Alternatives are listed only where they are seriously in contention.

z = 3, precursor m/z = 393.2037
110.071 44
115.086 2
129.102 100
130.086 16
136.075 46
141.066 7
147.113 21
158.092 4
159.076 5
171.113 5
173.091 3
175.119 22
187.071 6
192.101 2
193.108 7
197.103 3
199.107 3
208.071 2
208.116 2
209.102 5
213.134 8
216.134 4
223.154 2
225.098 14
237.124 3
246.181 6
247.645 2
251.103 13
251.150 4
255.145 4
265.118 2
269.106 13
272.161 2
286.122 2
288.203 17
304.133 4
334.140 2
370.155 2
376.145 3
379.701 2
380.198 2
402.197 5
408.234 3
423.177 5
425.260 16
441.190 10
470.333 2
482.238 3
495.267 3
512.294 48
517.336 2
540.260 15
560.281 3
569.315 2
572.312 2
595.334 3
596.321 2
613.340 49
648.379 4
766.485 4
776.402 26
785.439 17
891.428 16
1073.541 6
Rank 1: SKADYTSHLR
Est. probability: 98%
Runners-up: none close
Formula: C50H80N16O17
Calculated monoisotopic mass: 1176.5887 Da
Share of listed intensity explained: 55%
Bonds covered: 8 of 9
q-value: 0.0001
Precursor neutral mass: 1176.589 Da
Stretches of unproven order: S1-K2
Assigned peaks: y1 (175.119); y2 (288.203); y3 (425.260); y3^2+ (213.134); y4 (512.294); y5 (613.340); y6 (776.402); y7 (891.428); b2 (216.134); b4 (402.197); y1-NH3 (158.092); y3-NH3 (408.234); y4-NH3 (495.267); y4-H2O^2+ (247.645); y5-H2O (595.334); y6-H2O^2+ (379.701); y9-NH3 (1073.541); b2-NH3 (199.107); int(AD-CO) (159.076); int(AD) (187.071); int(SH-CO) (197.103); int(HL-CO) (223.154); int(SH) (225.098); int(YT-CO) (237.124); int(HL) (251.150); int(YT) (265.118); imm(H) (110.071); imm(Y) (136.075)

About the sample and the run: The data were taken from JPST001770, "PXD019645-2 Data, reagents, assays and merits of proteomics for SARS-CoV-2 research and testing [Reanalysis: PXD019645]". The protease used was trypsin. Source instrument: Orbitrap Fusion Lumos.